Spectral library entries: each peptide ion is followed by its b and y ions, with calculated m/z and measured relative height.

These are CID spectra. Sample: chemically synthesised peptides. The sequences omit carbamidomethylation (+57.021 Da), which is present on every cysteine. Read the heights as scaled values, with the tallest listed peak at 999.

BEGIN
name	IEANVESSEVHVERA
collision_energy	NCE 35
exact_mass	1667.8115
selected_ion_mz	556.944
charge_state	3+
     Mass rel. int.       ion
=============================
  188.103         1   y(3)^2+
  243.134        85      b(2)
  246.156         6      y(2)
  306.167         9   y(5)^2+
  314.171        17      b(3)
  355.701        13   y(6)^2+
  375.199        14      y(3)
  420.222        13   y(7)^2+
  428.214        20      b(4)
  463.738        22   y(8)^2+
  474.267        23      y(4)
  507.254        72   y(9)^2+
  527.282        58      b(5)
  571.775       201  y(10)^2+
  598.283         7  b(11)^2+
  611.326        28      y(5)
  621.310        59  y(11)^2+
  647.817         5  b(12)^2+
  656.325         8      b(6)
  678.331       139  y(12)^2+
  710.394        12      y(6)
  712.339         5  b(13)^2+
  713.850       999  y(13)^2+
  743.357         2      b(7)
  778.371       168  y(14)^2+
  790.389         5  b(14)^2+
  830.389         1      b(8)
  839.437         7      y(7)
  926.469         9      y(8)
  959.432         3      b(9)
 1013.501         9      y(9)
 1058.500         1     b(10)
 1142.544         5     y(10)
 1241.612         1     y(11)
 1294.627         1     b(12)
END

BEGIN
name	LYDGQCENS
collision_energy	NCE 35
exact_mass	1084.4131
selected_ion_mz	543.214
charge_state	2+
     Mass rel. int.       ion
=============================
  220.093        99      y(2)
  277.155        69      b(2)
  349.135        52      y(3)
  392.182       147      b(3)
  509.166       947      y(4)
  577.262       999      b(5)
  637.225        64      y(5)
  694.246        63      y(6)
  737.292       154      b(6)
  809.273        67      y(7)
  866.335       227      b(7)
  980.378       268      b(8)
END

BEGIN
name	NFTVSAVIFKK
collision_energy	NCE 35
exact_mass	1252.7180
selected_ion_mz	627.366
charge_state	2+
     Mass rel. int.       ion
=============================
  262.119       273      b(2)
  275.208        32      y(2)
  353.237         2   y(6)^2+
  363.166       110      b(3)
  396.753        10   y(7)^2+
  422.276       124      y(3)
  446.287        17   y(8)^2+
  462.235        14      b(4)
  496.811       307   y(9)^2+
  535.360       137      y(4)
  549.267        15      b(5)
  554.313         7  b(10)^2+
  570.345       226  y(10)^2+
  620.304        14      b(6)
  634.429        87      y(5)
  705.466       150      y(6)
  719.372        46      b(7)
  792.498       765      y(7)
  832.456        51      b(8)
  891.566       553      y(8)
  979.525        34      b(9)
  992.614       999      y(9)
 1107.620        26     b(10)
 1139.682         6     y(10)
END

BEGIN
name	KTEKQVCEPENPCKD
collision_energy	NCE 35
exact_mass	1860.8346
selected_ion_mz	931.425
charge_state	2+
     Mass rel. int.       ion
=============================
  262.140         6      y(2)
  359.193        24      b(3)
  422.170        48      y(3)
  487.287        89      b(4)
  494.706         2   y(8)^2+
  502.247         5   b(8)^2+
  519.223       324      y(4)
  574.721         3   y(9)^2+
  615.295        52  b(10)^2+
  615.346        52      b(5)
  633.266       165      y(5)
  672.317        14  b(11)^2+
  688.284        11  y(11)^2+
  714.414       130      b(6)
  720.843        28  b(12)^2+
  752.332        70  y(12)^2+
  762.309        11      y(6)
  800.858       103  b(13)^2+
  816.853        80  y(13)^2+
  859.361       747      y(7)
  864.906       540  b(14)^2+
  867.377       362  y(14)^2+
  874.445       999      b(7)
  988.404        94      y(8)
 1003.488       667      b(8)
 1100.541        28      b(9)
 1148.435       280      y(9)
 1229.583       330     b(10)
 1247.503       211     y(10)
 1343.626       627     b(11)
 1375.562       107     y(11)
 1440.679        17     b(12)
 1503.657        90     y(12)
 1600.709        34     b(13)
 1632.699        19     y(13)
 1733.747         9     y(14)
END

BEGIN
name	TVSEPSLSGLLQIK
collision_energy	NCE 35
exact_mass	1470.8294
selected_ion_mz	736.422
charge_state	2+
     Mass rel. int.       ion
=============================
  260.197        22      y(2)
  288.155        20      b(3)
  388.255        45      y(3)
  417.198        92      b(4)
  436.284         1   y(8)^2+
  501.340        85      y(4)
  514.251        15      b(5)
  528.327       439  y(10)^2+
  592.848        29  y(11)^2+
  601.283        21      b(6)
  614.424        20      y(5)
  636.364       236  y(12)^2+
  671.445       137      y(6)
  685.898        13  y(13)^2+
  714.367        53      b(7)
  758.477       198      y(7)
  801.399        28      b(8)
  858.420         6      b(9)
  871.561        45      y(8)
  958.593        45      y(9)
  971.504        37     b(10)
 1055.646       999     y(10)
 1084.589        32     b(11)
 1184.688        45     y(11)
 1212.647        42     b(12)
 1271.721       307     y(12)
 1325.731        34     b(13)
END

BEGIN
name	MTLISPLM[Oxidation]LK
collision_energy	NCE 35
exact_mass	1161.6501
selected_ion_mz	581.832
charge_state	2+
     Mass rel. int.       ion
=============================
  233.095        67      b(2)
  260.197        13      y(2)
  346.180       171      b(3)
  352.704         3   y(6)^2+
  407.232        13      y(3)
  409.246         5   y(7)^2+
  459.264       305      b(4)
  465.788       137   y(8)^2+
  516.312        23   y(9)^2+
  520.316         6      y(4)
  546.296        76      b(5)
  617.369       264      y(5)
  643.348         3      b(6)
  704.401       999      y(6)
  756.432         7      b(7)
  817.485       355      y(7)
  903.468        15      b(8)
  930.569       230      y(8)
 1016.552        14      b(9)
 1031.617        35      y(9)
END

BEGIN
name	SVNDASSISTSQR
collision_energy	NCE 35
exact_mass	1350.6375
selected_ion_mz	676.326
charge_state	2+
     Mass rel. int.       ion
=============================
  301.151        74      b(3)
  303.178        42      y(2)
  389.706        28   y(7)^2+
  390.210       309      y(3)
  416.178        89      b(4)
  433.222         7   y(8)^2+
  487.215       153      b(5)
  491.257       629      y(4)
  526.254         9  y(10)^2+
  574.247       246      b(6)
  578.289       999      y(5)
  583.276       519  y(11)^2+
  661.279        96      b(7)
  691.373       355      y(6)
  774.363       212      b(8)
  778.405       501      y(7)
  861.395       269      b(9)
  865.437       639      y(8)
  936.474       242      y(9)
  962.443       109     b(10)
 1049.475        33     b(11)
 1051.501       129     y(10)
 1165.544       114     y(11)
 1177.533        52     b(12)
 1264.613         2     y(12)
END

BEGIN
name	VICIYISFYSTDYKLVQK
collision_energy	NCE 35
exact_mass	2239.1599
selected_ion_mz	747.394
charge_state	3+
     Mass rel. int.       ion
=============================
  213.160         5      b(2)
  244.166         5   y(4)^2+
  275.171         5      y(2)
  308.213         1   y(5)^2+
  373.190        72      b(3)
  374.240        19      y(3)
  447.258         3   y(7)^2+
  486.274        24      b(4)
  487.324        16      y(4)
  497.782         8   y(8)^2+
  541.298        10   y(9)^2+
  615.419         7      y(5)
  622.830        10  y(10)^2+
  649.338        38      b(5)
  696.364        51  y(11)^2+
  739.880       102  y(12)^2+
  762.422        19      b(6)
  778.482        13      y(6)
  796.422       111  y(13)^2+
  849.454        14      b(7)
  877.954       344  y(14)^2+
  893.509         7      y(7)
  934.496       273  y(15)^2+
  983.505         4  b(16)^2+
  994.557         3      y(8)
  996.522         3      b(8)
 1014.511       999  y(16)^2+
 1047.534         4  b(17)^2+
 1071.053        11  y(17)^2+
 1081.589         3      y(9)
 1159.586         3      b(9)
 1244.652         2     y(10)
 1347.665         4     b(11)
 1478.753         1     y(12)
 1591.837         1     y(13)
 1753.851         1     b(14)
END